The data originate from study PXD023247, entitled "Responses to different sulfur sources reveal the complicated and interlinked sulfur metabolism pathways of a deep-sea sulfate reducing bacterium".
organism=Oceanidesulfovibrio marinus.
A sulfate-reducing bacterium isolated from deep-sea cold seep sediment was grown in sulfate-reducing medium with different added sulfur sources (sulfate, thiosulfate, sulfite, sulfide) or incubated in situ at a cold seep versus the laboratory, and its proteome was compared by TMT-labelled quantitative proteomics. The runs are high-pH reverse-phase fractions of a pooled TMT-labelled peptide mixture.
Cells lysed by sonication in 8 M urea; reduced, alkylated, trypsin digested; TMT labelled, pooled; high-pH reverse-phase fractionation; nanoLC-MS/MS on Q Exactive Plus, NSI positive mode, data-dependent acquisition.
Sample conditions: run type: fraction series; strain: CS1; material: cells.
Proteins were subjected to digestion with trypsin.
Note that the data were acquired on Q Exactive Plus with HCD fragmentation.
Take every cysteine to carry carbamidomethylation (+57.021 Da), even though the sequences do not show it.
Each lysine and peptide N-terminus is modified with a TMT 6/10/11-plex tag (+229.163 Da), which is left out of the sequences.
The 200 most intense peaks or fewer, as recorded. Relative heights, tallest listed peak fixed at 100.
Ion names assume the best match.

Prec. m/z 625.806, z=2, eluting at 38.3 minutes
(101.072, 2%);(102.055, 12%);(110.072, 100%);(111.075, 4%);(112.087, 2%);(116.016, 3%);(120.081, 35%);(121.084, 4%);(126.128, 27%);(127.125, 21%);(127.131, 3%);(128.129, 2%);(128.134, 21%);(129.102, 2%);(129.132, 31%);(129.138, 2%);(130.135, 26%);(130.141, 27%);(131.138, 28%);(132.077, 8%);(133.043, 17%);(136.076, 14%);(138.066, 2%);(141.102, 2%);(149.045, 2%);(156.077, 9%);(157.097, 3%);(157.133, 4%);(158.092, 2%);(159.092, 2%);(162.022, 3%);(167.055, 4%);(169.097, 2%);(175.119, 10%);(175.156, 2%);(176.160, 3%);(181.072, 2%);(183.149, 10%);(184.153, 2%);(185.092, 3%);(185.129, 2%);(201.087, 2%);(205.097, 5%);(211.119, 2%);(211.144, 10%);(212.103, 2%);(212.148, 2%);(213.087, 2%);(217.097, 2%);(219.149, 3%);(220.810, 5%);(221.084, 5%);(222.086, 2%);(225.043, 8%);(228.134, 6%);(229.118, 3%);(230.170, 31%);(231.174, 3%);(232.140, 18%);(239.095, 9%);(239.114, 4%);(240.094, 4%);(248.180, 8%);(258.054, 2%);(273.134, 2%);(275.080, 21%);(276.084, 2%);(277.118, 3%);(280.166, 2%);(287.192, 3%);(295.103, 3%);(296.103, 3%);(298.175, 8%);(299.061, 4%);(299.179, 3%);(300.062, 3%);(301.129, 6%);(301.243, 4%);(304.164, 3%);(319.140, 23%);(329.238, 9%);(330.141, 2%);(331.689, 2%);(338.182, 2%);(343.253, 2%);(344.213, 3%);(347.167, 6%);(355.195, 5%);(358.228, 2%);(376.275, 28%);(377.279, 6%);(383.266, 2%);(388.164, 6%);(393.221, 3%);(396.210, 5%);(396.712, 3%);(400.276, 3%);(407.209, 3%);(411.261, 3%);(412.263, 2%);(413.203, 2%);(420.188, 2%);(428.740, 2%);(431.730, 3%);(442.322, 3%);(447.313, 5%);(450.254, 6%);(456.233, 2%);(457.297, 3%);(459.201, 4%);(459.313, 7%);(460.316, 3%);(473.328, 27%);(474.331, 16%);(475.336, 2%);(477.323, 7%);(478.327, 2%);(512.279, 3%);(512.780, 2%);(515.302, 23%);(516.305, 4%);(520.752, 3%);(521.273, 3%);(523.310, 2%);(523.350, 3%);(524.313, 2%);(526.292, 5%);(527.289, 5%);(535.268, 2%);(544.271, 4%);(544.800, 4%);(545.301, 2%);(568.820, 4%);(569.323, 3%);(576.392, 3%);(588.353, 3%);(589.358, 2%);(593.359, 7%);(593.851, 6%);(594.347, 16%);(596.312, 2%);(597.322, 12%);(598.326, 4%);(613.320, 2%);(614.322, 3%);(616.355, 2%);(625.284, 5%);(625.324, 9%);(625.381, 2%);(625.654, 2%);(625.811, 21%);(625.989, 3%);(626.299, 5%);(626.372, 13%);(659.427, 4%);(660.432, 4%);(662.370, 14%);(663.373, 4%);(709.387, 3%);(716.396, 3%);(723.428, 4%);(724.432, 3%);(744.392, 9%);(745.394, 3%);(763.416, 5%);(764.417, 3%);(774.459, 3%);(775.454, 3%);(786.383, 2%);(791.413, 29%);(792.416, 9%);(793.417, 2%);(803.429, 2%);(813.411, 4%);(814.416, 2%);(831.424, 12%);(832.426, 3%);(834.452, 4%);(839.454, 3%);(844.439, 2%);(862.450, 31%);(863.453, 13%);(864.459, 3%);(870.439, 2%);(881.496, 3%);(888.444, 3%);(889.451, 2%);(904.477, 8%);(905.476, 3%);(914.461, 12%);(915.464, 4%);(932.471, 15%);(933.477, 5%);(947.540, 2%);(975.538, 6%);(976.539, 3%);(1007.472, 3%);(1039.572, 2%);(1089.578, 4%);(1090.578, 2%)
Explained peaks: 110.072 Imm-H, 120.081 Imm-F, 129.132 reporter ion, 230.170 cleaved tag, 131.138 reporter ion, 126.128 reporter ion, 130.141 reporter ion, 130.135 reporter ion, 319.140 y2, 128.134 reporter ion, 127.125 reporter ion, 932.471 b6, 136.076 Imm-Y, 831.424 b5, 597.322 b3, 914.461 b6-18, 744.392 b4, 904.477 a6, 301.129 y2-18, 450.254 b2, 933.477 b6 13C, 915.464 b6-18 13C, 813.411 b5-18, 111.075 Imm-H 13C, 121.084 Imm-F 13C, 598.326 b3 13C, 832.426 b5 13C, 231.174 cleaved tag 13C, 905.476 a6 13C, 745.394 b4 13C, 127.131 reporter ion, 287.192 b1, 716.396 a4, 420.188 y3, 129.138 reporter ion, 803.429 a5, 128.129 reporter ion, 814.416 b5-18 13C, 535.268 b7(2+)
Top candidate: GYFFSTHY
Confidence: fair